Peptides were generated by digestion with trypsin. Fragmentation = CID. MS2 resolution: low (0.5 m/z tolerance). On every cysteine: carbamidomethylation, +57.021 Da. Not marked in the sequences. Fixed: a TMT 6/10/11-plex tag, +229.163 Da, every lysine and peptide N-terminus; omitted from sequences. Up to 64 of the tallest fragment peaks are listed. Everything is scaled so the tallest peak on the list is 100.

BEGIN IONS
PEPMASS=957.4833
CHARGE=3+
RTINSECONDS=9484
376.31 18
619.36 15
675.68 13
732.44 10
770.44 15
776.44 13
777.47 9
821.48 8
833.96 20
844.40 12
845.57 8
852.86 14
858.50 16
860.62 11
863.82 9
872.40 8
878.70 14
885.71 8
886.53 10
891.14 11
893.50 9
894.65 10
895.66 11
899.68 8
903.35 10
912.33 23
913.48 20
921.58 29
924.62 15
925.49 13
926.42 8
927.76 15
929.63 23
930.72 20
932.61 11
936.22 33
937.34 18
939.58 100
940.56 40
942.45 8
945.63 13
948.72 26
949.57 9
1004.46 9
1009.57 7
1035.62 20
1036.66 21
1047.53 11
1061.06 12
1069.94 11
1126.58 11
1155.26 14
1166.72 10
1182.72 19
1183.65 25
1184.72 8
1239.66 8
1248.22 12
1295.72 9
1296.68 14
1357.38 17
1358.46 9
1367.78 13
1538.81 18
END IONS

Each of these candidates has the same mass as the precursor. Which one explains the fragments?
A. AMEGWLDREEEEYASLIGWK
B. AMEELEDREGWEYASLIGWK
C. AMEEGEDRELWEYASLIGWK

AMEELEDREGWEYASLIGWK, listed as B. Series b and y, matched ions: 13 for A, 16 for B and 13 for C.

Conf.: 99%
Marked peaks: y1 (376.31), y3 (619.36), y4 (732.44), b12^2 (852.86), y13^2 (912.33), y6 (932.61), b15-H2O^2 (1004.46), b7 (1047.53), b16-H2O^2 (1061.06), b16^2 (1069.94), b17^2 (1126.58), b18^2 (1155.26), y8 (1166.72), b19^2 (1248.22), y9 (1295.72), y11 (1538.81)